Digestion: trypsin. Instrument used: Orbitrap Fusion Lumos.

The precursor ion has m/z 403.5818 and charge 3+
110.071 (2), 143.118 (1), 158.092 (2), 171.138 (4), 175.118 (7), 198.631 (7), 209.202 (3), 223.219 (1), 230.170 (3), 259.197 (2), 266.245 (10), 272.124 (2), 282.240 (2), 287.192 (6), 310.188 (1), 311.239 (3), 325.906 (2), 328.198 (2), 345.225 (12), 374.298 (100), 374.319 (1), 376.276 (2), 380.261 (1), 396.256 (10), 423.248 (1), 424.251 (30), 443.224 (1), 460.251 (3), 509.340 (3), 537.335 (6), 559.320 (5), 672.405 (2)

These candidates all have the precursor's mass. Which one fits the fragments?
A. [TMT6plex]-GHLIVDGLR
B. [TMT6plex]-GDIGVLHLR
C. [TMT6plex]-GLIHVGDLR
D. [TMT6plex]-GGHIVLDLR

Which one? A, [TMT6plex]-GHLIVDGLR. b and y ions matched in the spectrum: 8 for A, 2 for B, 4 for C and 2 for D.

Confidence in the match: 99%
Fragment ions:
110.07  immonium H
158.09  y1-NH3
175.12  y1
230.17  cleaved tag
259.20  a1
272.12  int VDG
287.19  b1
328.20  y3-NH3
345.23  y3
396.26  a2
424.25  b2
443.22  y4-NH3
460.25  y4
509.34  a3
537.34  b3
559.32  y5
672.41  y6